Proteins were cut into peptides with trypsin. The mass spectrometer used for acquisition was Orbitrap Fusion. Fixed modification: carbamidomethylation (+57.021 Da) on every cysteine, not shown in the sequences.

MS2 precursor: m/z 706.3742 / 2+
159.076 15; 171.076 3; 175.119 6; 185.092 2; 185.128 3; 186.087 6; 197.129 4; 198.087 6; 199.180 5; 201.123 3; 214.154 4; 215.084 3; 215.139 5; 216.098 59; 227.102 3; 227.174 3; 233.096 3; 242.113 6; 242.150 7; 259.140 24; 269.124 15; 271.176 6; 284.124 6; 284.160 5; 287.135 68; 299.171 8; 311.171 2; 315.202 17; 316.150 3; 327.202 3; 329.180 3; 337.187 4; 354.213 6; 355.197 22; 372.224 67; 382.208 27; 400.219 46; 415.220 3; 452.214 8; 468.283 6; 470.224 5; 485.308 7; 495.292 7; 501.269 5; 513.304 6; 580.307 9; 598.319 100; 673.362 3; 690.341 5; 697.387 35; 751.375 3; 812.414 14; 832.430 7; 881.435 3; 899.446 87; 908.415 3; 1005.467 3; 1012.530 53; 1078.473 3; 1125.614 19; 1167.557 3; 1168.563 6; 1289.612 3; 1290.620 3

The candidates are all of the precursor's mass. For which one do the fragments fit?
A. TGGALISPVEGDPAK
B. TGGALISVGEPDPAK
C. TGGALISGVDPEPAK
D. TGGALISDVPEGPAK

Answer: D (TGGALISDVPEGPAK).

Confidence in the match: confident, 99%
Fragment assignments:
| m/z | ion |
|---|---|
| 315.202 | y3 |
| 372.224 | y4 |
| 501.269 | y5 |
| 598.319 | y6 |
| 697.387 | y7 |
| 812.414 | y8 |
| 899.446 | y9 |
| 1012.530 | y10 |
| 1125.614 | y11 |
| 159.076 | b2 |
| 216.098 | b3 |
| 287.135 | b4 |
| 400.219 | b5 |
| 513.304 | b6 |
| 201.123 | y2-NH3 |
| 354.213 | y4-H2O |
| 355.197 | y4-NH3 |
| 580.307 | y6-H2O |
| 881.435 | y9-H2O |
| 198.087 | b3-H2O |
| 269.124 | b4-H2O |
| 382.208 | b5-H2O |
| 495.292 | b6-H2O |
| 259.140 | a4 |
| 485.308 | a6 |
| 185.128 | int. AL |
| 186.087 | int. GGA |
| 197.129 | int. VP |
| 199.180 | int. LI-CO |
| 227.102 | int. PE |
| 227.174 | int. LI |
| 242.150 | int. GAL |
| 284.124 | int. PEG |
| 299.171 | int. GGAL |
| 316.150 | int. ISD |
| 415.220 | int. ISDV |
| 452.214 | int. PEGPA |